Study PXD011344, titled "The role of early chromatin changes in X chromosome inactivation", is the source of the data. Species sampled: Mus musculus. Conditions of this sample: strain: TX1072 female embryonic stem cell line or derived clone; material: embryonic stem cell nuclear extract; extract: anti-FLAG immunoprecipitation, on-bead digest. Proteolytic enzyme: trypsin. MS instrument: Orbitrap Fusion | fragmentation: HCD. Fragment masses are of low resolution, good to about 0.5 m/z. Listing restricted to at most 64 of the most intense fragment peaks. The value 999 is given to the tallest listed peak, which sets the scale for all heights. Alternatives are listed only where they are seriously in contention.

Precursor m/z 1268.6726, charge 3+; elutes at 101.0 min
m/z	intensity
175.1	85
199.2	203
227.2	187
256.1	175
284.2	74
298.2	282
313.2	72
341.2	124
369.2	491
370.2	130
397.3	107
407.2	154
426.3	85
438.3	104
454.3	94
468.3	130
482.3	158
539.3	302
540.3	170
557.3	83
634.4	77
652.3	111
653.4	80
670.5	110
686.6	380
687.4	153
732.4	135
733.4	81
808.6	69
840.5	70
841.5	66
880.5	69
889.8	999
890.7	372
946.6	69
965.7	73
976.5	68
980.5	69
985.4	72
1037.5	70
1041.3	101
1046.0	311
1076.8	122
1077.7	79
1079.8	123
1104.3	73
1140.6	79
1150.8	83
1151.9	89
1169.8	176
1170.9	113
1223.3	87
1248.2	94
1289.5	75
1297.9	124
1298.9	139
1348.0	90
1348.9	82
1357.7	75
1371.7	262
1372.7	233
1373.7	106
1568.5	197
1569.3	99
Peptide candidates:
1) LIAALSTPSQQVQESVASCLPPLVPAVKEDAGGMIQR (strong, 90%)
Calculated monoisotopic mass: 3802.9961 Da | Mass error: -0.0 ppm | Protein match: Stalled ribosome sensor GCN1 (Gcn1, E9PVA8) | Protein positions: 1344-1380 | Taxon: Mus musculus | Precursor neutral mass: 3802.996 Da
Peak identities:
175.1	85	y1+
199.2	203	a2+
227.2	187	b2+
256.1	175	none
284.2	74	none
298.2	282	b3+
313.2	72	none
341.2	124	a4+
369.2	491	b4+
370.2	130	b4+ isotope
397.3	107	none
407.2	154	none
426.3	85	none
438.3	104	none
454.3	94	a5+
468.3	130	none
482.3	158	b5+
539.3	302	none
540.3	170	none
557.3	83	none
634.4	77	none
652.3	111	b7-H2O+
653.4	80	none
670.5	110	b7+
686.6	380	y13++
687.4	153	none
732.4	135	y7+
733.4	81	y7+ isotope
808.6	69	none
840.5	70	none
841.5	66	none
880.5	69	none
889.8	999	y17++
890.7	372	none
946.6	69	none
965.7	73	none
976.5	68	y9+
980.5	69	none
985.4	72	none
1037.5	70	none
1041.3	101	y20++
1046.0	311	none
1076.8	122	y21++
1077.7	79	none
1079.8	123	none
1104.3	73	none
1140.6	79	none
1150.8	83	none
1151.9	89	none
1169.8	176	y23++
1170.9	113	none
1223.3	87	none
1248.2	94	none
1289.5	75	none
1297.9	124	none
1298.9	139	none
1348.0	90	y26++
1348.9	82	none
1357.7	75	none
1371.7	262	y13+
1372.7	233	y13+ isotope
1373.7	106	none
1568.5	197	none
1569.3	99	none